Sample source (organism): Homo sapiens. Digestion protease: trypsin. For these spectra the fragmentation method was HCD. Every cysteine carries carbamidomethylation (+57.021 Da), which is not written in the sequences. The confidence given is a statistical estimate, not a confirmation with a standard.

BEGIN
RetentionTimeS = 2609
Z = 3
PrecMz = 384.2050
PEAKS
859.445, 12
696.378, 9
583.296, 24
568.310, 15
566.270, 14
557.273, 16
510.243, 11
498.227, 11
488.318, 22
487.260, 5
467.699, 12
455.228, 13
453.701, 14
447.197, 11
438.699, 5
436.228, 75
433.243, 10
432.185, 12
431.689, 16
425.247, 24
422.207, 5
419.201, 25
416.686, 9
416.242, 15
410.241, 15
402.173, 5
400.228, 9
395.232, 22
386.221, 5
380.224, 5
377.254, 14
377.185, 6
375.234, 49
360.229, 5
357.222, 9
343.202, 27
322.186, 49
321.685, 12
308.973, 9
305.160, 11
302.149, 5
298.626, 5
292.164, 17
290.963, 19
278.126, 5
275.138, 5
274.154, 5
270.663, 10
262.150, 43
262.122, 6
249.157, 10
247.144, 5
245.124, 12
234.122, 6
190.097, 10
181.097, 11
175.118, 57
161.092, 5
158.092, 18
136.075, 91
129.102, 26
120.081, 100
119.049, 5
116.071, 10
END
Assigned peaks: 175.12 [y1 +R], 322.19 [y2 +F], 436.23 [y3 +N], 583.30 [y4 +F], 696.38 [y5 +L], 859.45 [y6 +Y], 292.16 [b2 +YK], 455.23 [b3 +Y], 568.31 [b4 +L], 158.09 [y1-NH3], 305.16 [y2-NH3], 419.20 [y3-NH3], 566.27 [y4-NH3], 274.15 [b2-H2O], 275.14 [b2-NH3], 120.08 [imm F], 136.08 [imm Y]
Rank 1: YKYLFNFR
Confidence: almost certain, 98%
Explained intensity: 48%
Backbone bonds with an ion: 6 of 7
Source protein: Protein O-glucosyltransferase 1 (POGLUT1, Q8NBL1)
Position in protein: 265-272
Species: Homo sapiens
Measured neutral mass: 1149.593 Da
Order taken from the database: Y1-K2